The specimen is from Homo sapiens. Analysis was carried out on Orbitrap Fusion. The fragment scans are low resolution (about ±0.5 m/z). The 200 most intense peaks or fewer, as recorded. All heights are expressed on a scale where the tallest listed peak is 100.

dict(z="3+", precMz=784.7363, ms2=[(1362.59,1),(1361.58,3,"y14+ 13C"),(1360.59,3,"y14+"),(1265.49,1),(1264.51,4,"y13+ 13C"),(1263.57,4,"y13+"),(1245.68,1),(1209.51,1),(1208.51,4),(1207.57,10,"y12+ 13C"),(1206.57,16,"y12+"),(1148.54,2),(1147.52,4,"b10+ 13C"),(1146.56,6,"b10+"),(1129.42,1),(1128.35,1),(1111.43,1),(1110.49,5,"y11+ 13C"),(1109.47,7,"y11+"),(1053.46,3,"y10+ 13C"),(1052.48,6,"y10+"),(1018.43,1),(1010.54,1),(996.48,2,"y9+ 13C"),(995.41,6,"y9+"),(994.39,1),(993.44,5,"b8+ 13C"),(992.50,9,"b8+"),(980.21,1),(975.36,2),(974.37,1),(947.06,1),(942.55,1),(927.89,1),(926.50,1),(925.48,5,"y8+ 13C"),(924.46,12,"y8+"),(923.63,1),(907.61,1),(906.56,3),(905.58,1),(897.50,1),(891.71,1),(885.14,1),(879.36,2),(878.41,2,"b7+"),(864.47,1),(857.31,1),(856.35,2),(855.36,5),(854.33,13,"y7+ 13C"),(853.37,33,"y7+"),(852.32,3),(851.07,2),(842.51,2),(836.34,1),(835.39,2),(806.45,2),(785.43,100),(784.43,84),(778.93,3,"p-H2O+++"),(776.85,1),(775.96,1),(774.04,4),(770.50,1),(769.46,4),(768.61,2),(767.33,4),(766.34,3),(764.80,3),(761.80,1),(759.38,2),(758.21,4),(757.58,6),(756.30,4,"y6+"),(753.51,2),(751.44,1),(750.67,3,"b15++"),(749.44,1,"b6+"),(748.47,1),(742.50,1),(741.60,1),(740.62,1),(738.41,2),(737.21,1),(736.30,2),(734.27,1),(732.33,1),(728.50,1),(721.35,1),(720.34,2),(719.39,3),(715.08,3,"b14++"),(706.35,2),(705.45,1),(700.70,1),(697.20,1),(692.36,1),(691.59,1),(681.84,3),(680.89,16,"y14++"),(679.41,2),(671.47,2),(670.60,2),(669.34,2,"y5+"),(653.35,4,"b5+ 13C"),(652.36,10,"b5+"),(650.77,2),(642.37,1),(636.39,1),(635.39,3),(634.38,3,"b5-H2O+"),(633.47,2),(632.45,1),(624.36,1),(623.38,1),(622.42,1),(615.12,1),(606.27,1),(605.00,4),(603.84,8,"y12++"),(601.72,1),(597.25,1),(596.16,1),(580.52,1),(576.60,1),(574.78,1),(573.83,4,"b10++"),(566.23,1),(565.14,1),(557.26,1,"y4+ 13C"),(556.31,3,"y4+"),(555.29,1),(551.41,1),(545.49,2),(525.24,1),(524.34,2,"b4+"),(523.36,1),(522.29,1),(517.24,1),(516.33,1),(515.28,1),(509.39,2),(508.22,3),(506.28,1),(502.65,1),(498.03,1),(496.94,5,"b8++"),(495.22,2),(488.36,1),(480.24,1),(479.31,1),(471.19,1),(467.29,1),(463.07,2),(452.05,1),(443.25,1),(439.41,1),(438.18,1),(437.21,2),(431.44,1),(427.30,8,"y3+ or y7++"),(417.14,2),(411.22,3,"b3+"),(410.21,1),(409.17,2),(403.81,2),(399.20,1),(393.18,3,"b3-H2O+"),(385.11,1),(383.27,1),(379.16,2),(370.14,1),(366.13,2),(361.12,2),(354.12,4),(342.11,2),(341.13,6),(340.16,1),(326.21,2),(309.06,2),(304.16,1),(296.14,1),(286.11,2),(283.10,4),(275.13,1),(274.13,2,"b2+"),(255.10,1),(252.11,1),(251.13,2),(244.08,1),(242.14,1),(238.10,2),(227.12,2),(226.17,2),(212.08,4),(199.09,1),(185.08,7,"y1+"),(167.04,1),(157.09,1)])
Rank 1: K[Label:13C(6)15N(2)]HHLQPENPGPGGAAPSLEQNR[Label:13C(6)15N(4)]
Confidence in the match: 99%
Modified residues: a heavy SILAC label on K1 and a heavy SILAC label on R22
Formula: C87[13C]12H156N28[15N]6O32
Precursor mass error: +0.9 ppm
Source protein: Ribosomal RNA processing protein 1 homolog B (RRP1B, Q14684)
Organism: Homo sapiens
Residues whose order the peaks leave open: K1-H2, E19-N21